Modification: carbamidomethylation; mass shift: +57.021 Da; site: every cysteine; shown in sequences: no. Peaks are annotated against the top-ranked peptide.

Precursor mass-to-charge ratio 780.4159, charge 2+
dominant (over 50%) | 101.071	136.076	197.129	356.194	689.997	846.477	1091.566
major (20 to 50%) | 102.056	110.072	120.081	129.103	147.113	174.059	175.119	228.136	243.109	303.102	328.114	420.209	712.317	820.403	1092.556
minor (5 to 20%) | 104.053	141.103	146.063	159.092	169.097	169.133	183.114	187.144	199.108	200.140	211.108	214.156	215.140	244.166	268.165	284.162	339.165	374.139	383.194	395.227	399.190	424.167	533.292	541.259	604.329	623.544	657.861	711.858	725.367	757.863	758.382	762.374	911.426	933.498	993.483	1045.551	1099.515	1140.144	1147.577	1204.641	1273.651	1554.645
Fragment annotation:
147.113 → y(1) +K
420.209 → y(4) +AS(+27.99)S
533.292 → y(5) +I
604.329 → y(6) +A
820.403 → y(8) +SE
933.498 → y(9) +I
1091.566 → y(11) +GT
1204.641 → y(12) +I
228.136 → b(2) +IN
356.194 → b(3) +Q
129.103 → y(1)-H2O
211.108 → b(2)-NH3
339.165 → b(3)-NH3
200.140 → a(2)
101.071 → imm Q
102.056 → imm E
Suggested sequence: INQIGTISEAIAS(+27.99)SK
Confidence in the match: 0.45
Other contenders: INQIGTISEAIASS(+27.99)K - 0.45
The site of the modification is ambiguous.
Protein: phosphopyruvate hydratase (Tb10.70.4740, Q38BV6)
Location: 344-358
Organism: Trypanosoma brucei
Precursor neutral mass: 1558.817 Da

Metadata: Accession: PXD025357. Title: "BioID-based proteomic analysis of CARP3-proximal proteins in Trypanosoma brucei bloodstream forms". Organism: Trypanosoma brucei. Recorded for this sample: material: cells; time: bloodstream form. The digesting enzyme was trypsin. Recorded on Q Exactive. Multiply charged fragments may be listed at their singly charged m/z, since the data were charge-deconvoluted.